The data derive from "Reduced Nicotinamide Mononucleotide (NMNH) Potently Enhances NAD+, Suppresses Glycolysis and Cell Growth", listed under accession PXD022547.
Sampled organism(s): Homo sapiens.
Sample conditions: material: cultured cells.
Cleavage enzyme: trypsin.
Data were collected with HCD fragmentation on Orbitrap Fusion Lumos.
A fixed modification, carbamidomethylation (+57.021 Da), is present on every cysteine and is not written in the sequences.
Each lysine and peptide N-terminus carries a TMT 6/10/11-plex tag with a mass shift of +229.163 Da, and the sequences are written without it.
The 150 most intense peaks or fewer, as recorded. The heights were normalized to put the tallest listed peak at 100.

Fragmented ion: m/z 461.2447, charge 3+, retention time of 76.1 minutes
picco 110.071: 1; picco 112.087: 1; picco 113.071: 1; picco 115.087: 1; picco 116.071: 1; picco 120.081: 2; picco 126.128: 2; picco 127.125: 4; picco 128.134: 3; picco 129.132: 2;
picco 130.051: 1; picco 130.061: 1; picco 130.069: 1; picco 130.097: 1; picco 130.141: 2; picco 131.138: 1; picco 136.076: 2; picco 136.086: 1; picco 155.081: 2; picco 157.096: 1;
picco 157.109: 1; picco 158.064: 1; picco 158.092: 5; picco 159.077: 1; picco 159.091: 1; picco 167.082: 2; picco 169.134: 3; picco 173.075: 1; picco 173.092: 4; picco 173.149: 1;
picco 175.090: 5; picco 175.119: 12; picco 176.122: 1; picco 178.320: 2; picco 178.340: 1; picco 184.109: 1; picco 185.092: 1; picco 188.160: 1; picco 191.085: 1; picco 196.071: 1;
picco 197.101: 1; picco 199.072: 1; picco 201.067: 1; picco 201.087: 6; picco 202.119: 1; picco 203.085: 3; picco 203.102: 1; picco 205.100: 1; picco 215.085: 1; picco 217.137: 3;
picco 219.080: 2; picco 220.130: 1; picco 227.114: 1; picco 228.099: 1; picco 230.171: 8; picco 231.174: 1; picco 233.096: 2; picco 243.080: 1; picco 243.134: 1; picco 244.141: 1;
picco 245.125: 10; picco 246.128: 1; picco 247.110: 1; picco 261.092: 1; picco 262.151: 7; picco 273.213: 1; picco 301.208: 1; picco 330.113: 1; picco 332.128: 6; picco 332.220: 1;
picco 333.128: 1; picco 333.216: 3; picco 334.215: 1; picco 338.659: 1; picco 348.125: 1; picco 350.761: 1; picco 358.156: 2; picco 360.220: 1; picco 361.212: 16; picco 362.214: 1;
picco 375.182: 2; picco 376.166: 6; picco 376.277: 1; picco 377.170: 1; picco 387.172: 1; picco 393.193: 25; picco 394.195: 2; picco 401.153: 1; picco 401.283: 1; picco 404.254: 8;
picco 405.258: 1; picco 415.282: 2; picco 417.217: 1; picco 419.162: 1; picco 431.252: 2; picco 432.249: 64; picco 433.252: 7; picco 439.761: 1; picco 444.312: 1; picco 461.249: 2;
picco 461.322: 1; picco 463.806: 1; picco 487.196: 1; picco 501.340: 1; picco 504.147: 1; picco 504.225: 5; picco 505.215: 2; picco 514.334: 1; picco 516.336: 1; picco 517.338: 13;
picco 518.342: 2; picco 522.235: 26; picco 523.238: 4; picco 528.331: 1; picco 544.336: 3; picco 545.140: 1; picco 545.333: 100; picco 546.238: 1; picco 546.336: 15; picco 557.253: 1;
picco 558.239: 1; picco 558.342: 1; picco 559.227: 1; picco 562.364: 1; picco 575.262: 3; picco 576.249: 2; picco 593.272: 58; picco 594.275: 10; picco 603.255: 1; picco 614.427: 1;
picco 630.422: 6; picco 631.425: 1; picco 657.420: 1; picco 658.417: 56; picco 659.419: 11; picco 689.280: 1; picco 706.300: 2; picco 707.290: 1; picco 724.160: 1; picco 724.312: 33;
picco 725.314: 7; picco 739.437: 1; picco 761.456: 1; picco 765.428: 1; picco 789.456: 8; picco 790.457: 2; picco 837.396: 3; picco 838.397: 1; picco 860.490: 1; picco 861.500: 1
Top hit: MALLMAEMSR - almost certain
PTMs: only the fixed ones
Molecular formula: C55[13C]4H105N14[15N]O16S3
Theoretical neutral mass: 1380.7130 Da
Intensity explained: 89%
Bonds covered: 9 of 9
Protein: Vinculin (VCL, P18206)
Protein positions: 994-1003
Taxon: Homo sapiens
Neutral mass: 1380.712 Da
Order not shown by the fragments: none
Explained peaks: 112.087 Imm-R-NH3, 126.128 reporter ion, 127.125 reporter ion, 128.134 reporter ion, 129.132 reporter ion, 130.141 reporter ion, 131.138 reporter ion, 157.109 y1-H2O+, 158.092 y1-NH3+, 173.092 internal-AE-CO, 175.090 internal-MA-CO, 175.119 y1+, 176.122 y1+ 13C, 191.085 internal-MS-CO, 197.101 y3++, 201.087 internal-AE, 203.085 internal-MA, 219.080 internal-MS, 230.171 cleaved tag, 231.174 cleaved tag 13C, 233.096 internal-EM-CO, 243.080 internal-EM-H2O, 244.141 y2-H2O+, 245.125 y2-NH3+, 246.128 y2-NH3+ 13C, 261.092 internal-EM, 262.151 y2+, 330.113 internal-EMS-H2O, 332.128 internal-MAE, 333.216 a1+, 348.125 internal-EMS, 361.212 b1+, 362.214 b1+ 13C, 375.182 y3-H2O+, 376.166 y3-NH3+, 377.170 y3-NH3+ 13C, 393.193 y3+, 394.195 y3+ 13C, 404.254 a2+, 405.258 a2+ 13C, 419.162 internal-AEMS, 432.249 b2+, 433.252 b2+ 13C, 461.249 precursor+++, 504.225 y4-H2O+, 517.338 a3+, 518.342 a3+ 13C, 522.235 y4+, 523.238 y4+ 13C, 545.333 b3+, 546.336 b3+ 13C, 575.262 y5-H2O+, 576.249 y5-NH3+, 593.272 y5+, 594.275 y5+ 13C, 630.422 a4+, 631.425 a4+ 13C, 658.417 b4+, 659.419 b4+ 13C, 706.300 y6-H2O+, 707.290 y6-NH3+, 724.312 y6+, 725.314 y6+ 13C, 789.456 b5+, 790.457 b5+ 13C, 837.396 y7+, 838.397 y7+ 13C, 860.490 b6+, 861.500 b6+ 13C